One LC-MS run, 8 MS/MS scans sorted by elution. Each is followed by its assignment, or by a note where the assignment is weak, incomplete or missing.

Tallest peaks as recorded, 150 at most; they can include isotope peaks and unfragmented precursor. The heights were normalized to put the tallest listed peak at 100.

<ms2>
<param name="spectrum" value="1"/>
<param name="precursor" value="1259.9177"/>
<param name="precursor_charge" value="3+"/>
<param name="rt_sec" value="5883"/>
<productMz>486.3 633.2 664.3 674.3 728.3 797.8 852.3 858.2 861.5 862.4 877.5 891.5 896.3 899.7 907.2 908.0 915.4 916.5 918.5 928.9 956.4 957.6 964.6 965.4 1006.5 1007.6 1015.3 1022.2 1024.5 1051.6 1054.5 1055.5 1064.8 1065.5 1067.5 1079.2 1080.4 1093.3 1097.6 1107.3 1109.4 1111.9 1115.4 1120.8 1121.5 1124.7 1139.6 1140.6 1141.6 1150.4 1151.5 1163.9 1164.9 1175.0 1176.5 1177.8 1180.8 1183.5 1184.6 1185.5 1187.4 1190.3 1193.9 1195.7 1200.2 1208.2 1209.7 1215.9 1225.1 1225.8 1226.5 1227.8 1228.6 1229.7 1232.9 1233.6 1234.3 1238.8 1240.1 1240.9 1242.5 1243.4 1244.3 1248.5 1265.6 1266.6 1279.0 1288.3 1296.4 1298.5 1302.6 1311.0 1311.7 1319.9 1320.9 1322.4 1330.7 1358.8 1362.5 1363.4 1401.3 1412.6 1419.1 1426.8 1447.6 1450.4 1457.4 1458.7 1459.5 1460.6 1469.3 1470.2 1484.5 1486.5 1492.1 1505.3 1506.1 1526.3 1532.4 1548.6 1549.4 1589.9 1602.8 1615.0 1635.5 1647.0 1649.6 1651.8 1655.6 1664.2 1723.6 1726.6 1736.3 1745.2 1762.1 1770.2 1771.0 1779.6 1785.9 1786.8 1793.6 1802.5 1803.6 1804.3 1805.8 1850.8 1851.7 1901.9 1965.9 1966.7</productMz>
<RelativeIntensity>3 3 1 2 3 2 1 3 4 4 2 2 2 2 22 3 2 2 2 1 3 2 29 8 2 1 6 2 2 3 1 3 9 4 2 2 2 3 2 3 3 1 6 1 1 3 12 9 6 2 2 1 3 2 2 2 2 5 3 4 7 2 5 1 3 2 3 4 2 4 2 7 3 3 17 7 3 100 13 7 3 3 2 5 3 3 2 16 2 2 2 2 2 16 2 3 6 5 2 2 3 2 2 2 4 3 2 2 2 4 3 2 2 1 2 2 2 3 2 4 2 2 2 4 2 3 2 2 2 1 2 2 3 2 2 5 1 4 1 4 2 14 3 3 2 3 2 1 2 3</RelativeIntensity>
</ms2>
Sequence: [TMT6plex]-QQFVEYDK[TMT6plex]NSDDTVTWDEYN[Deamidated]IQM[Oxidation]YDR (moderate) or [TMT6plex]-QQFVEYDK[TMT6plex]NSDDTVTWDEYNIQM[Oxidation]YDR with an M+1 precursor (very low) or [TMT6plex]-QQFVEYDK[TMT6plex]N[Deamidated]SDDTVTWDEYNIQM[Oxidation]YDR (very low)
Marked peaks for the leading candidate:
  728.3 y5
  956.4 y7
  1248.5 y9
  1850.8 y14
  1319.9 y19^2
  486.3 b2
  633.2 b3
  861.5 b5
  1024.5 b6
  1139.6 b7
  907.2 b11^2
  964.6 b12^2
  1064.8 b14^2
  1208.2 b16^2
  1265.6 b17^2
  1469.3 b20^2
  1802.5 b25^2
  957.6 y7 13C
  1140.6 b7 13C
  1851.7 y14 13C

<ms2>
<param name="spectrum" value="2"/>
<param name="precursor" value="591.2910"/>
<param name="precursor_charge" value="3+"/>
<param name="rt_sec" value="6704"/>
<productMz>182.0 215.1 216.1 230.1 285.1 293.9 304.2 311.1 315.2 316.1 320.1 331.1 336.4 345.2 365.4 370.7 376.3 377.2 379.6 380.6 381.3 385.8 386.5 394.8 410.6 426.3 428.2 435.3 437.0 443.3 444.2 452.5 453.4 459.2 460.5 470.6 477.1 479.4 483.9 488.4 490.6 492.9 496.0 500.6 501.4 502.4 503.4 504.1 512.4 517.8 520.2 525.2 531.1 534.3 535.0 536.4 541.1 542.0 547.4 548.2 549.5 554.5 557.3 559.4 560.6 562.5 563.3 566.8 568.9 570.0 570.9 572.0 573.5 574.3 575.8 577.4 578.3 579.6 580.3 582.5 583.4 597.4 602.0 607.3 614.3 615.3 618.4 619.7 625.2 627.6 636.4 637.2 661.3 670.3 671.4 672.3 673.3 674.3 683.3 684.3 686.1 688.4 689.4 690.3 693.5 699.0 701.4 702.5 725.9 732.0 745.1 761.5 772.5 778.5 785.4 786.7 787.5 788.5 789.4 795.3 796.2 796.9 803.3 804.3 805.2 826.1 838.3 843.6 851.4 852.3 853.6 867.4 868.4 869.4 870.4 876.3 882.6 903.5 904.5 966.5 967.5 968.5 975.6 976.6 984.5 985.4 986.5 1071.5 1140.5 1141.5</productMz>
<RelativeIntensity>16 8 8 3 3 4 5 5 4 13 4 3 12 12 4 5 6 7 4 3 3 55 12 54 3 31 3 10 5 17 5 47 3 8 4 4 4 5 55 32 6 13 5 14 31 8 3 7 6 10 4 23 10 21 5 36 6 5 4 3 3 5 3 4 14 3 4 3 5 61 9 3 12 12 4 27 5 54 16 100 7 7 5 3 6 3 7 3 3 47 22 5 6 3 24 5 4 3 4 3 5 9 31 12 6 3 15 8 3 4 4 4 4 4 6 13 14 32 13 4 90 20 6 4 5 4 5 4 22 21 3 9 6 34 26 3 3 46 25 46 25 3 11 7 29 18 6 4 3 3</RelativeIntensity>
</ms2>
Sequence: [TMT6plex]-ASAETVDPASLW[Trp->Kynurenin]EY (high)
Modified residues: a TMT 6/10/11-plex tag on the N-terminus and oxidation to kynurenine on W12; Monoisotopic mass: 1770.8515 Da; Bonds covered: 9 of 13; Stretches of unproven order: A1-A3, E4-T5, P8-A9
Marked peaks:
  182.0 y1
  311.1 y2
  614.3 y4
  701.4 y5
  869.4 y7
  984.5 y8
  459.2 b3
  689.4 b5
  788.5 b6
  903.5 b7
  452.5 b7^2
  1071.5 b9
  536.4 b9^2
  579.6 b10^2
  636.4 b11^2
  796.2 b13^2
  851.4 y7-18
  671.4 b5-18
  443.3 b7-18^2
  627.6 b11-18^2
  615.3 y4 13C
  672.3 b5-18 13C
  690.3 b5 13C
  702.5 y5 13C
  789.4 b6 13C
  904.5 b7 13C
  985.4 y8 13C

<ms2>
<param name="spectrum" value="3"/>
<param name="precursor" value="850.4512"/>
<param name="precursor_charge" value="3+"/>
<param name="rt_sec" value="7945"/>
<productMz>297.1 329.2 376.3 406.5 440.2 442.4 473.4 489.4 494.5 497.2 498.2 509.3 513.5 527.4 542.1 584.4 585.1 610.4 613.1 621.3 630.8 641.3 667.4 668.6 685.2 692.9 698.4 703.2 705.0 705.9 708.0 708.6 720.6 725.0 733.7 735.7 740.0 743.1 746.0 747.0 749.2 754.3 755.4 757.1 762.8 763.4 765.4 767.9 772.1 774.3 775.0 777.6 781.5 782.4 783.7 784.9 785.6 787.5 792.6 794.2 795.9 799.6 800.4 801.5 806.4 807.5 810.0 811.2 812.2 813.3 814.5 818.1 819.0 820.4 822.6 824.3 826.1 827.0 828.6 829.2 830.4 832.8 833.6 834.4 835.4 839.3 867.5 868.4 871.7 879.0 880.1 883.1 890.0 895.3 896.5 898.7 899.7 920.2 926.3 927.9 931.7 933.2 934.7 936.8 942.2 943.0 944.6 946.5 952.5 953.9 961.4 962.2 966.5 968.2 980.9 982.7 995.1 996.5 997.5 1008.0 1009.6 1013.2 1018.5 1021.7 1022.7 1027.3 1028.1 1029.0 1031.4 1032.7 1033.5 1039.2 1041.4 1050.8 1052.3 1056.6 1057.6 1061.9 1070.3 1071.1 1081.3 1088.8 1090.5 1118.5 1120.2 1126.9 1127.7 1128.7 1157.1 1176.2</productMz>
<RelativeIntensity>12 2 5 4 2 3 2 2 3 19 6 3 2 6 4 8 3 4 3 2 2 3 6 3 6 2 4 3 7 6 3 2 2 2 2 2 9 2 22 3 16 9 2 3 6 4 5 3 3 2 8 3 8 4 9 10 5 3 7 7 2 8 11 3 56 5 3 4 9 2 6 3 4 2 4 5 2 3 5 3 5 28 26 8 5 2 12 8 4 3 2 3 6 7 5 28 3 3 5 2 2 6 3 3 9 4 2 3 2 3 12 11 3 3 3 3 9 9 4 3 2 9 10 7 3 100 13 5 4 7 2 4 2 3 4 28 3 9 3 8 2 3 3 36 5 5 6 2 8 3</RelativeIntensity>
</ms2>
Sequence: [TMT6plex]-VLAAGGLGQGGGGGQSSVLSGISLYD (high)
Modified residues: a TMT 6/10/11-plex tag on the N-terminus; Monoisotopic mass: 2548.3336 Da; Bonds covered: 13 of 25; Stretches of unproven order: V1-L2, L7-Q9, G10-S16, S23-L24, Y25-D26
Marked peaks:
  297.1 y2
  497.2 y4
  610.4 y5
  667.4 y6
  754.3 y7
  867.5 y8
  966.5 y9
  442.4 b2
  513.5 b3
  584.4 b4
  698.4 b6
  996.5 b9
  749.2 b16^2
  898.7 b19^2
  942.2 b20^2
  1027.3 b22^2
  1118.5 b24-18^2
  740.0 b16-18^2 or y16-18^2
  498.2 y4 13C
  755.4 y7 13C
  868.4 y8 13C
  997.5 b9 13C

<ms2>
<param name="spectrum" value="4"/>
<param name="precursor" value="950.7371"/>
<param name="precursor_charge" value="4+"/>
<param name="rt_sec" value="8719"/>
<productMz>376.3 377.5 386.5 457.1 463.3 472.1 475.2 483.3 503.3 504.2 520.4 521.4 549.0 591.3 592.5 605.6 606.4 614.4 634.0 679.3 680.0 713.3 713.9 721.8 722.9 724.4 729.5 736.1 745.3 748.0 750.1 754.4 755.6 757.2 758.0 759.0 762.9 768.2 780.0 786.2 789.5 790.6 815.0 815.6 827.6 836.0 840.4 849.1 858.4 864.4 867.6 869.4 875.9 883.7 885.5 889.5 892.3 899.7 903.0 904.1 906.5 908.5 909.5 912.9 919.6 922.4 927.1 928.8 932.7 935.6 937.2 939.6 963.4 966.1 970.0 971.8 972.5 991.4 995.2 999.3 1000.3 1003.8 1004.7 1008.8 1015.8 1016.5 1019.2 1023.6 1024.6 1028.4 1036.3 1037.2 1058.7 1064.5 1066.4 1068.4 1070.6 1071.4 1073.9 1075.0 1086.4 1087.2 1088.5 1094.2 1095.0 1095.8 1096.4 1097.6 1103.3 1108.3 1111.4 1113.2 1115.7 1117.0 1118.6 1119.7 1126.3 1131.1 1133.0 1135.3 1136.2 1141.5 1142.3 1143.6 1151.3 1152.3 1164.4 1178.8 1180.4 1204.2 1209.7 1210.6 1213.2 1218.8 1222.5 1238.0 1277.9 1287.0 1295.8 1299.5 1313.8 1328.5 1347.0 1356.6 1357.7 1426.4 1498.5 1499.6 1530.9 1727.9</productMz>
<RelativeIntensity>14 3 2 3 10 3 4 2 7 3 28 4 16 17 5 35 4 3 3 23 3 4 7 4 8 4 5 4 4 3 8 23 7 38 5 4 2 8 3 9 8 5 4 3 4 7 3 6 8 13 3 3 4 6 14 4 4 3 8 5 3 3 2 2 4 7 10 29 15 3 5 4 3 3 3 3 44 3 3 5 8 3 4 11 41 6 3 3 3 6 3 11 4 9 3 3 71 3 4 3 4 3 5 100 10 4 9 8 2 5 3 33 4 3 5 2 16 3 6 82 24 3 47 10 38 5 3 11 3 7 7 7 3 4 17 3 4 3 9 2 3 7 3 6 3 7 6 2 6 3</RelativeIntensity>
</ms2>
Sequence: [TMT6plex]-VSYPLC[Carbamidomethyl]FIFSSPVGC[Carbamidomethyl]K[TMT6plex]PEQQMMYAGSK[TMT6plex] with an M+1 precursor (high)
Modified residues: a TMT 6/10/11-plex tag on the N-terminus, carbamidomethylation on C6, carbamidomethylation on C15, a TMT 6/10/11-plex tag on K16 and a TMT 6/10/11-plex tag on K27; Monoisotopic mass: 3797.9262 Da; Bonds covered: 17 of 26; Stretches of unproven order: V1-L5, C6-F7, P12-V13, P17-Q20
Marked peaks:
  376.3 y1
  463.3 y2
  520.4 y3
  591.3 y4
  754.4 y5
  885.5 y6
  1016.5 y7
  928.8 y12^2
  1008.8 y13^2
  1037.2 y14^2
  1135.3 y16^2
  757.2 y16^3
  1178.8 y17^2
  786.2 y17^3
  1222.5 y18^2
  1295.8 y19^2
  789.5 b5
  1096.4 b7
  549.0 b7^2
  1209.7 b8
  605.6 b8^2
  972.5 b15^2
  1151.3 b16^2
  1126.3 y16-18^2
  1142.3 b16-18^2
  864.4 y19^3 or b13^2
  521.4 y3 13C
  592.5 y4 13C
  790.6 b5 13C
  1097.6 b7 13C

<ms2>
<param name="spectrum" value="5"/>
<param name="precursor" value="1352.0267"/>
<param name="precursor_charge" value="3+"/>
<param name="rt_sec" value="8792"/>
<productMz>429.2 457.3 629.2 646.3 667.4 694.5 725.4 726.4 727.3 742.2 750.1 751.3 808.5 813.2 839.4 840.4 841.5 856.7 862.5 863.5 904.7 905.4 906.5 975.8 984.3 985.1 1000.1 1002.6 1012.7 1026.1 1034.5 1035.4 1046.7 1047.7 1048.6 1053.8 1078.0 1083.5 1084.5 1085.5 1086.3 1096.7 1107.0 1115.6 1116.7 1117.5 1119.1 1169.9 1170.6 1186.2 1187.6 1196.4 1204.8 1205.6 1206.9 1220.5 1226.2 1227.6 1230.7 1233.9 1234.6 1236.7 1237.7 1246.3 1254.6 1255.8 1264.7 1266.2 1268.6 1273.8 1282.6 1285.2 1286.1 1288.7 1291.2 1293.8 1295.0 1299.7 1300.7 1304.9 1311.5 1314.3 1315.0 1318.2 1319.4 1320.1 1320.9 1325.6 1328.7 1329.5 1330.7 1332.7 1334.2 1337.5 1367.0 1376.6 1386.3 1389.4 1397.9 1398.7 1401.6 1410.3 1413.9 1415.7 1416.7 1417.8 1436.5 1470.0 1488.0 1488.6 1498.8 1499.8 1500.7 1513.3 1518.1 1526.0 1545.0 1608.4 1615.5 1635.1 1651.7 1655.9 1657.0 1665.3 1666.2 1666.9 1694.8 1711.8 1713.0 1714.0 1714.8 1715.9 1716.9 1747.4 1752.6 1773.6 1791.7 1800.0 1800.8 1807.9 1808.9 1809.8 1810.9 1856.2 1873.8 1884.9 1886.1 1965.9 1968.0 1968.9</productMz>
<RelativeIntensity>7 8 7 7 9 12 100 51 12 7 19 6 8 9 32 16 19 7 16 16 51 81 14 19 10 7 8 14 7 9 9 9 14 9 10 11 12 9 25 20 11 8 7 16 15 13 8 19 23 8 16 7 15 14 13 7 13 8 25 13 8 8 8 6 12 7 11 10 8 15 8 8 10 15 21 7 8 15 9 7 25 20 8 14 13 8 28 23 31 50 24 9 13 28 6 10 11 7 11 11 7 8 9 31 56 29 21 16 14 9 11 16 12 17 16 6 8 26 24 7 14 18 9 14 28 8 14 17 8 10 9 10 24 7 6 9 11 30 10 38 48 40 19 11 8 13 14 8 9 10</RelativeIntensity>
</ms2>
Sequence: [TMT6plex]-LLPNGDYLNVSPSDAVTTGTPPDFFSAALHPGGEPLR with an M+2 precursor (high) or [TMT6plex]-LLPNGDYLN[Deamidated]VSPSDAVTTGTPPDFFSAALHPGGEPLR with an M+1 precursor (very low)
Deamidation and a 13C precursor both add about 1 Da.
Modified residues: a TMT 6/10/11-plex tag on the N-terminus; Monoisotopic mass: 4051.0530 Da; Bonds covered: 15 of 36; Stretches of unproven order: L1-N4, G5-D6, N9-V10, S11-S13, A15-V16, G19-T20, P21-D23, F24-A27, A28-L29, P31-R37
Marked peaks for the leading candidate:
  725.4 y7
  862.5 y8
  1046.7 y10
  1498.8 y14
  1807.9 y17
  904.7 y17^2
  1965.9 y19
  1034.5 y20^2
  1084.5 y21^2
  1169.9 y23^2
  1227.6 y24^2
  1526.0 y30^2
  667.4 b4
  839.4 b6
  1002.6 b7
  1115.6 b8
  1328.7 b10
  1884.9 b16
  1187.6 y12-17
  1398.7 b11-17
  1268.6 b23-18^2
  1415.7 b11 or b25-18^2
  726.4 y7 13C
  840.4 b6 13C
  1047.7 y10 13C
  1808.9 y17 13C
  1886.1 b16 13C

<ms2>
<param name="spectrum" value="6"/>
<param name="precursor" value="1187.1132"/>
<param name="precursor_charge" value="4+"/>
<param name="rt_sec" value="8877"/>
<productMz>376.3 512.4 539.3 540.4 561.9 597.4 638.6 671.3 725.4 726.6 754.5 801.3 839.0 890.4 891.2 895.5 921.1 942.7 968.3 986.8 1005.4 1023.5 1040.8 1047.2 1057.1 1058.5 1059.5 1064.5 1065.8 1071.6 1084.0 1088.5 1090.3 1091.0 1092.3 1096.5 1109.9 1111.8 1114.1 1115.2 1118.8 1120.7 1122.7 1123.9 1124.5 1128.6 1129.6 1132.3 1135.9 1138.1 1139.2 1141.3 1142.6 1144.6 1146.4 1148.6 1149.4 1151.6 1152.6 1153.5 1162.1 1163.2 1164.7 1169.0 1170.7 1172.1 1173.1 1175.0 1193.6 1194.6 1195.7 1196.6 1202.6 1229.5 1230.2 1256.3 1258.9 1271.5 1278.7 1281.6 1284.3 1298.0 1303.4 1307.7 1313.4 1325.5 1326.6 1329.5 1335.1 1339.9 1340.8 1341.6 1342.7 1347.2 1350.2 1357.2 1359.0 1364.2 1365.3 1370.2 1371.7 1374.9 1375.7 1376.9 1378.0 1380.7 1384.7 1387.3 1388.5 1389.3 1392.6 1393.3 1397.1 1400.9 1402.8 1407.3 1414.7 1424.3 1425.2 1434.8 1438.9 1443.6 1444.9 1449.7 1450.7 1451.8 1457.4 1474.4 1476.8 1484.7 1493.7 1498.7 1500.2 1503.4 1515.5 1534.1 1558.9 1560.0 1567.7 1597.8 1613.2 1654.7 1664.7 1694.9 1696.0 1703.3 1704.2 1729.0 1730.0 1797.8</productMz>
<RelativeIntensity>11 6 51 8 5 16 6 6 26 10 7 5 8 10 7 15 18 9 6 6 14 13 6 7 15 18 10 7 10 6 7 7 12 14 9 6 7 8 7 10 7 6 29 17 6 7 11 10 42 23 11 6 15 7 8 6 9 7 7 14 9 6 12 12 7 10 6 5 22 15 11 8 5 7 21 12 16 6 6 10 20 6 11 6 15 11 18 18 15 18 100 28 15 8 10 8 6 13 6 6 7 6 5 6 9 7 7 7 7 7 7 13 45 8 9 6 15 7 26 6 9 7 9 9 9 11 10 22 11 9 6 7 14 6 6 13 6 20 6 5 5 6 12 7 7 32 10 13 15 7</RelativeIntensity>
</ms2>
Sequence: [TMT6plex]-YSDLTTLVAFPSSSVYPTK[TMT6plex]DEENN[Deamidated]PLETEYGLSVYK[TMT6plex] (low) or [TMT6plex]-YSDLTTLVAFPSSSVYPTK[TMT6plex]DEEN[Deamidated]NPLETEYGLSVYK[TMT6plex] (very low) or [TMT6plex]-YSDLTTLVAFPSSSVYPTK[TMT6plex]DEENNPLETEYGLSVYK[TMT6plex] with an M+1 precursor (very low)
Marked peaks for the leading candidate:
  376.3 y1
  539.3 y2
  725.4 y4
  895.5 y6
  1058.5 y7
  1393.3 y20^2
  1567.7 y23^2
  1703.3 y26^2
  1135.9 y26^3
  1023.5 b7
  1122.7 b8
  1193.6 b9
  1340.8 b10
  1797.8 b15
  1258.9 b19^2
  1380.7 b21^2
  1560.0 b24^2
  1664.7 b26^2
  540.4 y2 13C
  1059.5 y7 13C
  1123.9 b8 13C
  1194.6 b9 13C

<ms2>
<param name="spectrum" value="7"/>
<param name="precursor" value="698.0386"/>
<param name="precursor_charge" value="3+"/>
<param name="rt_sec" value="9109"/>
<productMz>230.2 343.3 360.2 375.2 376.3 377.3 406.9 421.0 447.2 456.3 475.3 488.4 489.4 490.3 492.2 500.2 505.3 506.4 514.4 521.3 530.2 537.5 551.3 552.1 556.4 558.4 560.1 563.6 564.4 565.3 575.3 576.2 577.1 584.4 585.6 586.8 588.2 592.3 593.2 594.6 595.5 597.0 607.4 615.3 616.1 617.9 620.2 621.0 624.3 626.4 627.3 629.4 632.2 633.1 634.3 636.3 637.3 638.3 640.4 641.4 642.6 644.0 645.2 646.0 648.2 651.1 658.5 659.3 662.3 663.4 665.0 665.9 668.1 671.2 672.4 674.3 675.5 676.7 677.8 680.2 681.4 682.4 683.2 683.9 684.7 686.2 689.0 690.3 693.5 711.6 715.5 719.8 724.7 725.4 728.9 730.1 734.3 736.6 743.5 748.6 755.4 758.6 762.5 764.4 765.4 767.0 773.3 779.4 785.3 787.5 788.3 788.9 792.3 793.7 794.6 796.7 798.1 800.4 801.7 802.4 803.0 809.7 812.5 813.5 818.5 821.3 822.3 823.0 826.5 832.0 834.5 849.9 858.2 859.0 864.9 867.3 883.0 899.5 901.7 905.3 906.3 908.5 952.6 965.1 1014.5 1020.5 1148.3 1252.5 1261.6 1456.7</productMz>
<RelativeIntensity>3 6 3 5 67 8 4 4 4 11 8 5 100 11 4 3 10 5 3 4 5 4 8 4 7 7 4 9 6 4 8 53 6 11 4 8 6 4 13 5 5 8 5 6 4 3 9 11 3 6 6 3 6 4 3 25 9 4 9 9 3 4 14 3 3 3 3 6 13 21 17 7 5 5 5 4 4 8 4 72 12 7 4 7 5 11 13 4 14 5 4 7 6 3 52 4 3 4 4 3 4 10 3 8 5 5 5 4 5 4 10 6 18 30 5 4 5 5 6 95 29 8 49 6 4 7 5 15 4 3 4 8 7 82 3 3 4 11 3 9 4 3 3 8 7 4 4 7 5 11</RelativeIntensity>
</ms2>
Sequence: [TMT6plex]-IIQDLSDSC[Trioxidation]FGFLK[TMT6plex] (high)
Modified residues: a TMT 6/10/11-plex tag on the N-terminus, trioxidation on C9 and a TMT 6/10/11-plex tag on K14; Monoisotopic mass: 2091.0964 Da; Bonds covered: 12 of 13; Stretches of unproven order: D4-L5
Marked peaks:
  376.3 y1
  489.4 y2
  636.3 y3
  693.5 y4
  343.3 b1
  456.3 b2
  584.4 b3
  812.5 b5
  899.5 b6
  1014.5 b7
  551.3 b8^2
  1252.5 b9
  1456.7 b11
  728.9 b11^2
  802.4 b12^2
  859.0 b13^2
  849.9 b13-18^2
  556.4 a3
  377.3 y1 13C
  490.3 y2 13C
  585.6 b3 13C
  637.3 y3 13C
  813.5 b5 13C

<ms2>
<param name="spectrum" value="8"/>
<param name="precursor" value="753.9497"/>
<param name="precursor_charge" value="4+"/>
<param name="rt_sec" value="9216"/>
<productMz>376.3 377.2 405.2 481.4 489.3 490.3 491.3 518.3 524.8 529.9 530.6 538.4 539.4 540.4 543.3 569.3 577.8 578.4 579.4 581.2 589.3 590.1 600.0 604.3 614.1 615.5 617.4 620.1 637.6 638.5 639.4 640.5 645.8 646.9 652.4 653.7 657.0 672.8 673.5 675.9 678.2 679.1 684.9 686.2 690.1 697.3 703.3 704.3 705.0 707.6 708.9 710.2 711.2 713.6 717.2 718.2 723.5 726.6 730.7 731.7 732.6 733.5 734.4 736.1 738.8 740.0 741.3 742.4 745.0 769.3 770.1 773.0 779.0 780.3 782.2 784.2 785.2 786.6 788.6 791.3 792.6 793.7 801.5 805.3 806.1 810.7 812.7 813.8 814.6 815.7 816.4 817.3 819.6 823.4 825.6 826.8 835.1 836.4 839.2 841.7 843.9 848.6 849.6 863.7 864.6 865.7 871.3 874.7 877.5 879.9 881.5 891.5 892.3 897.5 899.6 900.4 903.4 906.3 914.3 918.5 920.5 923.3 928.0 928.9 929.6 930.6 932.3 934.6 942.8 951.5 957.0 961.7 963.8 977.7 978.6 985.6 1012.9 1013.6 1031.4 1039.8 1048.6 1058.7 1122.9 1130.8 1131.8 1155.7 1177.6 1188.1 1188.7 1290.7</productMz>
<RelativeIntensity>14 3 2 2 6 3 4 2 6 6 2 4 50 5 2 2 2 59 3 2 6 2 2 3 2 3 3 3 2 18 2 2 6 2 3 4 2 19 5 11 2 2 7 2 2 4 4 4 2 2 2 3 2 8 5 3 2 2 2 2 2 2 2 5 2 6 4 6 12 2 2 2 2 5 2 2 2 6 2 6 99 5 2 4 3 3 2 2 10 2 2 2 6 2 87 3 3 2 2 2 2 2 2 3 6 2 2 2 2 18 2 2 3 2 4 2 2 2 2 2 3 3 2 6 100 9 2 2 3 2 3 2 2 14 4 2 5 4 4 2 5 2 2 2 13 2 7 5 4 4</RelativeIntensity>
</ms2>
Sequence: [TMT6plex]-LFPPW[Trp->Kynurenin]IK[TMT6plex]PADTEPPPLLVYK[TMT6plex] (high)
Modified residues: a TMT 6/10/11-plex tag on the N-terminus, oxidation to kynurenine on W5, a TMT 6/10/11-plex tag on K7 and a TMT 6/10/11-plex tag on K20; Monoisotopic mass: 3011.7708 Da; Bonds covered: 9 of 19; Stretches of unproven order: L1-K7, P8-D10, T11-E12
Marked peaks:
  376.3 y1
  539.4 y2
  638.5 y3
  864.6 y5
  961.7 y6
  1155.7 y8
  578.4 y8^2
  672.8 b7^2
  814.6 b10^2
  929.6 b12^2
  1131.8 b16^2
  377.2 y1 13C
  540.4 y2 13C
  639.4 y3 13C
  865.7 y5 13C

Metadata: Species sampled: Homo sapiens. Sample conditions: fraction: 17. Enzyme: trypsin. Instrument used: Orbitrap Fusion Lumos. Fragmentation used: CID. Expect fragment mass errors of up to 0.5 m/z.